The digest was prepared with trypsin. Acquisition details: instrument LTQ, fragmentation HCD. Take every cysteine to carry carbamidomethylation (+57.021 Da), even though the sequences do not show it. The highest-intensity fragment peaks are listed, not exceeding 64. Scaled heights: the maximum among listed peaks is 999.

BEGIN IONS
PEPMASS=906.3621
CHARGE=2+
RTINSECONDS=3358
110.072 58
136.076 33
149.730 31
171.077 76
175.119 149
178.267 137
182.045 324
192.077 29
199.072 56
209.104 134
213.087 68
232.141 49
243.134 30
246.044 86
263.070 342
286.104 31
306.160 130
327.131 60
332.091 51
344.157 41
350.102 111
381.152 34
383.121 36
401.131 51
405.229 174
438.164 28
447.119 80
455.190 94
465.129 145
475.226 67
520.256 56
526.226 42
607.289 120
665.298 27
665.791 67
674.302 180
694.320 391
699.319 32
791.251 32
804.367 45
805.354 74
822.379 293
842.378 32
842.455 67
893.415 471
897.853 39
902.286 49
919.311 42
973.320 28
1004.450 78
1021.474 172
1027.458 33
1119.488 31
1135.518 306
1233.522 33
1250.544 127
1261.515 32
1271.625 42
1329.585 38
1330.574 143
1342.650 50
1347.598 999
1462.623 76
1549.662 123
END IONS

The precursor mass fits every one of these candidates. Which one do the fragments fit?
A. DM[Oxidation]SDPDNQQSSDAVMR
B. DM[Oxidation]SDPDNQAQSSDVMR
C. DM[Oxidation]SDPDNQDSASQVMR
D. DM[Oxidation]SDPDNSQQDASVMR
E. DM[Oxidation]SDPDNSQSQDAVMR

(B)

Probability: 0.99
Marked peaks: 175.119 -> y1, 199.072 -> b2-CH4SO, 213.087 -> internal DP, 263.070 -> b2, 286.104 -> b3-CH4SO, 306.160 -> y2, 327.131 -> internal PDN, 332.091 -> b3-H2O, 350.102 -> b3, 401.131 -> b4-CH4SO, 405.229 -> y3, 447.119 -> b4-H2O, 455.190 -> internal PDNQ, 465.129 -> b4, 520.256 -> y4, 526.226 -> internal PDNQA, 607.289 -> y5, 665.298 -> y12-H2O++, 665.791 -> y12-NH3++, 674.302 -> y12++, 694.320 -> y6, 791.251 -> b7, 804.367 -> y7-H2O, 805.354 -> y7-NH3, 822.379 -> y7, 893.415 -> y8, 897.853 -> precursor-NH3++, 902.286 -> b8-NH3, 919.311 -> b8, 973.320 -> b9-NH3, 1004.450 -> y9-NH3, 1021.474 -> y9, 1135.518 -> y10, 1233.522 -> y11-NH3, 1250.544 -> y11, 1329.585 -> y12-H2O, 1330.574 -> y12-NH3, 1347.598 -> y12, 1462.623 -> y13, 1549.662 -> y14